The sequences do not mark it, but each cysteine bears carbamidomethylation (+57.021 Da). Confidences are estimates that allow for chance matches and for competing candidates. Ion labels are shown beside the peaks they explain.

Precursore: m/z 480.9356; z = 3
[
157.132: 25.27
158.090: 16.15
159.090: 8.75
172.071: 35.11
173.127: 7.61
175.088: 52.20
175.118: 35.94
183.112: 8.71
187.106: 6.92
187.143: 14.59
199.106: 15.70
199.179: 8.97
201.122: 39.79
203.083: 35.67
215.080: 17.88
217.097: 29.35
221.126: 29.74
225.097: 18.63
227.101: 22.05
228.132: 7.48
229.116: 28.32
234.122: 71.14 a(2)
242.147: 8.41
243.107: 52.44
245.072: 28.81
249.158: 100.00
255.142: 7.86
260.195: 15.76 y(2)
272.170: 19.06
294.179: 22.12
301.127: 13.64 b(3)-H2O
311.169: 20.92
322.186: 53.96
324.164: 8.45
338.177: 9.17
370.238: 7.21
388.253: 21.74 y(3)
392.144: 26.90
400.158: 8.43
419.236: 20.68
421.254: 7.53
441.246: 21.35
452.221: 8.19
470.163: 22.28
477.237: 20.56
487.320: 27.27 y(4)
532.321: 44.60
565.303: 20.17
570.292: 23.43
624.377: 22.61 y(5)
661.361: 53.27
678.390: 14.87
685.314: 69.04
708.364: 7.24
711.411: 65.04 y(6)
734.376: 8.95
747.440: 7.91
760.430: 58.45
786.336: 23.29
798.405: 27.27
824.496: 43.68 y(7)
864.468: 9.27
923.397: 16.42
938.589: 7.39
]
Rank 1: NFGNALISHVQLK
Confidence in the match: secure
Modified residues: none
Monoisotopic mass: 1439.7885 Da
Precursor error: -2.4 ppm
Bonds covered: 6 of 12
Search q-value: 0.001
Order not fixed by the main ion series: N1-L6, L12-K13

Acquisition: Peptides were generated by digestion with trypsin. Instrument and fragmentation method: Q Exactive, HCD.